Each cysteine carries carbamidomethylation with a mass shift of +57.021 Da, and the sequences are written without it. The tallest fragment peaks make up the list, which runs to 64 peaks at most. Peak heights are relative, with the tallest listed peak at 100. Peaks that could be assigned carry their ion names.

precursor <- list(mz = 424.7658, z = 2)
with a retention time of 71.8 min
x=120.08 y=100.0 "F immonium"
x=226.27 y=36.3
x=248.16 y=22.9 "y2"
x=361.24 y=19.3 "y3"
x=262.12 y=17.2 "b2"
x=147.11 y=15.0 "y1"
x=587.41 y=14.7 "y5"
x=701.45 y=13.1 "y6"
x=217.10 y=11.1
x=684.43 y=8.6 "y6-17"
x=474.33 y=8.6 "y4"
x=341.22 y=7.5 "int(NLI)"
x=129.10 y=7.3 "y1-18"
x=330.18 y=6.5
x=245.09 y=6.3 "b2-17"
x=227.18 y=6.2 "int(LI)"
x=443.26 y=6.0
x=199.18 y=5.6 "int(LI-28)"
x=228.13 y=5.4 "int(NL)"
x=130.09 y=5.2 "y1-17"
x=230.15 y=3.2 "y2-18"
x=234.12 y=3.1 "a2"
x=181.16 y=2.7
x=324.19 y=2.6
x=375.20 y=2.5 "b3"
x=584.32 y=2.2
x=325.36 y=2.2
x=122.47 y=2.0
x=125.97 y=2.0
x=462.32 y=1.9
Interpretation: FNLILTK
P(correct): 0.99
Mods: none; Error: +0.4 ppm; Cleavages seen: 6 of 6; Taxon: Chlamydomonas reinhardtii; Measured neutral mass: 847.517 Da

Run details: Species in the dataset: Synechocystis sp. PCC 6803 and Chlamydomonas reinhardtii. Conditions of this sample: extract: co-immunoprecipitation eluate, in-gel trypsin digest. For digestion, trypsin was used. These are HCD spectra.